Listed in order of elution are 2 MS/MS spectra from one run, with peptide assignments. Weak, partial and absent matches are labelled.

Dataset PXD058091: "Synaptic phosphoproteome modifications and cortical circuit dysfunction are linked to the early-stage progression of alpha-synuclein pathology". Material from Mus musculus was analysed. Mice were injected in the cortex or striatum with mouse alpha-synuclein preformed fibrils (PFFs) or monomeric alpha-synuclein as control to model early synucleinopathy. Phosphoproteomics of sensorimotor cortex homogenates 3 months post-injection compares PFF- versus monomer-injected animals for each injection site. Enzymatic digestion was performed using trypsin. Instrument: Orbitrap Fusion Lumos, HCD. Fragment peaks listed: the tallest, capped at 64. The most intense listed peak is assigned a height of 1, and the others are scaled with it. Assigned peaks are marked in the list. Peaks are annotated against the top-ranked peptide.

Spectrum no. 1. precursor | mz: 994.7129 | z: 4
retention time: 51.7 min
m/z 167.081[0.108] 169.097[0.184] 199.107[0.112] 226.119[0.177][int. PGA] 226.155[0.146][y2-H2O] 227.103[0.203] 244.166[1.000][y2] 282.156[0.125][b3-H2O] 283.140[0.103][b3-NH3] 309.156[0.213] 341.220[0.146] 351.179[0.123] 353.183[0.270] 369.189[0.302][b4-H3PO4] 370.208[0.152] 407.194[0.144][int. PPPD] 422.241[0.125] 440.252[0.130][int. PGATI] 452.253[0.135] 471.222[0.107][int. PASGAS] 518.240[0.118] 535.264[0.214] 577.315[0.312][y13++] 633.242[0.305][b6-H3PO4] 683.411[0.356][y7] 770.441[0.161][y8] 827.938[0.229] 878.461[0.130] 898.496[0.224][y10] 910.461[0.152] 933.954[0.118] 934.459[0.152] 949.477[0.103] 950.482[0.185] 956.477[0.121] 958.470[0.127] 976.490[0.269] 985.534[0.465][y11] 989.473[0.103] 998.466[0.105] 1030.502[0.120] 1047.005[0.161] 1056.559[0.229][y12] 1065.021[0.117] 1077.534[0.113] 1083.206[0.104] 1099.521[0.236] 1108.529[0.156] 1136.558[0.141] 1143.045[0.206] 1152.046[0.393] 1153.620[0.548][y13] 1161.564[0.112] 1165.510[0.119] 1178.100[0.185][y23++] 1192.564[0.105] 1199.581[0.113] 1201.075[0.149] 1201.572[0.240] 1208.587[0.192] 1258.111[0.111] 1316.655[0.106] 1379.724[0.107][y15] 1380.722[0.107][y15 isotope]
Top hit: GNKS(ph)PS(ph)PPPDGSPAATPEIRVN(deam)HEPEPASGASPGATIPK (prob. 70%) / GNKS(ph)PS(ph)PPPDGSPAATPEIRVNHEPEPASGASPGATIPK with an M+1 precursor (prob. 10%)

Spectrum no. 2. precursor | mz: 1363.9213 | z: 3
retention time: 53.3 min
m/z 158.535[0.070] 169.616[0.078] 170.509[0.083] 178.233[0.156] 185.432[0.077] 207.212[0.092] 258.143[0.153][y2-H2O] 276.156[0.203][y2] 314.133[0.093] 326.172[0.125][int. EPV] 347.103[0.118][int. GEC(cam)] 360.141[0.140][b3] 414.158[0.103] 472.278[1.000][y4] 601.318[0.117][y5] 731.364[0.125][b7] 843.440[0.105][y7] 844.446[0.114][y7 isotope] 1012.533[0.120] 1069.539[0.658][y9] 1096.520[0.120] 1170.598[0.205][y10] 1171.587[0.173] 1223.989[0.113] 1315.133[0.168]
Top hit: ETEVSKGSAES(ph)PDEGITTTEGEGEC(cam)EQTPEELEPVEK with an M+2 precursor (prob. 35%) / ETEVSKGS(ph)AESPDEGITTTEGEGEC(cam)EQTPEELEPVEK with an M+2 precursor (prob. 5%)